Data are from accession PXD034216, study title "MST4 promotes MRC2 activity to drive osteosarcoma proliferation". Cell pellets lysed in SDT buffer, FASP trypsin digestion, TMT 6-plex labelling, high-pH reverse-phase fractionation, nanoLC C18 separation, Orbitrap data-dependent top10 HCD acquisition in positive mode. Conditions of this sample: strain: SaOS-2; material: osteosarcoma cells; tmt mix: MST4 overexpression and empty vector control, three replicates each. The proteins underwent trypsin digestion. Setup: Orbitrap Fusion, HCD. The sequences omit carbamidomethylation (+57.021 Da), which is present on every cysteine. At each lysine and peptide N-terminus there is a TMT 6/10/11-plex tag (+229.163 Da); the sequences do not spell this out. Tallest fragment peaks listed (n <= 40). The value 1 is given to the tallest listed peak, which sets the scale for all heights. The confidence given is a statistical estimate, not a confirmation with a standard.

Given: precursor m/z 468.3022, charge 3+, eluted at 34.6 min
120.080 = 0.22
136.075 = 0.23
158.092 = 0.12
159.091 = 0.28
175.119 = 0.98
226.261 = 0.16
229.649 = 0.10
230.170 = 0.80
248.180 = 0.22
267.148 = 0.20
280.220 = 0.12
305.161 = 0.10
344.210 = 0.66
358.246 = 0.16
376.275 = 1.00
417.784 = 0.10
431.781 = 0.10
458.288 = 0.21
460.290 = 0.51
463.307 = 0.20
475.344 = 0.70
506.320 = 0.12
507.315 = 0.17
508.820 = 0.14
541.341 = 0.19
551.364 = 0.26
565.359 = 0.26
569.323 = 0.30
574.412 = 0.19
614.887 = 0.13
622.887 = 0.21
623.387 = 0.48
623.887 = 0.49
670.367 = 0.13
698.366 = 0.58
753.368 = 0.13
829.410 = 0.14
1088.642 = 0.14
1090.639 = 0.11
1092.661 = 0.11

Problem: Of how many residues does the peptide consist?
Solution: 8 amino acid residues.

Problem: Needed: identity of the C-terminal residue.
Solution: Arginine (R).

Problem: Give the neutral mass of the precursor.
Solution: 1401.885 Da, which is the difference m/z − 1.00728 multiplied by 3.

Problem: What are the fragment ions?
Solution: 175.119 y1 +R, 541.341 y5, 358.246 b2 2+ +KQ, 431.781 b3 2+ +F, 460.290 b4 2+ +G, 508.820 b5 2+ +P, 565.359 b6 2+ +L, 614.887 b7 2+ +V, 158.092 y1-NH3, 120.080 F immonium, 230.170 whole tag

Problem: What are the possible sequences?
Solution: KQFGPLVR
Confidence: secure

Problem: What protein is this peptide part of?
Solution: V-type proton ATPase subunit C 1 (ATP6V1C1, P21283), residues 274 to 281.